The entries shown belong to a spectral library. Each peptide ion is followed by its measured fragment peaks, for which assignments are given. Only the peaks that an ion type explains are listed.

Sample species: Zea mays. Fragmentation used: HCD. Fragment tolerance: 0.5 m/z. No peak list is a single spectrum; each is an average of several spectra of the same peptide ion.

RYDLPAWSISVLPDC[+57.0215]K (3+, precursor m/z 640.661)
130.15 272 y1-NH3+
159.13 477 immonium W
307.29 544 y2+
323.34 75 b5++
422.24 96 y3+
435.26 193 b3+
519.36 999 y4+
520.30 224 y4+ iso1
548.37 328 b4+
549.36 78 b4+ iso1
632.41 364 y5+
633.40 92 y5+ iso1
688.51 160 a6+
716.47 655 b6+
717.44 206 b6+ iso1
731.47 144 y6+
818.54 444 y7+
819.50 146 y7+ iso1
874.53 114 a7+
902.50 276 b7+
903.50 116 b7+ iso1
931.61 93 y8+
961.58 79 a8+
971.56 411 b8-H2O+
972.56 190 b8-H2O+ iso1
989.59 302 b8+
990.57 120 b8+ iso1
1018.64 79 y9+
1171.68 168 b10-H2O+
1172.63 81 b10-H2O+ iso1
Posterior probability: 99%

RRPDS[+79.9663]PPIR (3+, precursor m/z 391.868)
175.15 395 y1+
254.26 265 b4-H2O++
263.20 999 b4++
271.22 89 y2-NH3+
288.35 73 y2+
296.24 145 b2-NH3+ or b7+++
297.81 730 b5-H3PO4++
346.36 272 b6-H3PO4++
359.48 419 precursor-H3PO4+++
368.25 126 y3-NH3+
385.31 436 y3+
386.35 91 y3+ iso1
394.68 115 b7-H3PO4++
482.38 459 y4+
483.32 112 y4+ iso1
551.30 72 y5-H3PO4+
Posterior probability: 99%

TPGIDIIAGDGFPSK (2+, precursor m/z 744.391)
147.17 254 y1+
171.10 278 a2+
199.14 360 b2+
234.25 158 y2+
238.14 117 b3-H2O+
256.16 459 b3+
313.23 151 y3-H2O+
331.30 999 y3+
341.27 343 a4+
369.25 149 b4+
466.35 148 b5-H2O+
484.34 264 b5+
535.36 394 y5+
569.39 132 a6+
579.42 142 b6-H2O+
694.11 310 y14++
707.44 336 y7+
735.62 119 precursor-H2O++
778.47 544 y8+
779.51 144 y8+ iso1
891.55 473 y9+
892.56 223 y9+ iso1
1004.64 274 y10+
1005.65 116 y10+ iso1
1119.64 602 y11+
1120.66 249 y11+ iso1
1289.72 249 y13+
1290.76 134 y13+ iso1
Posterior probability: 99%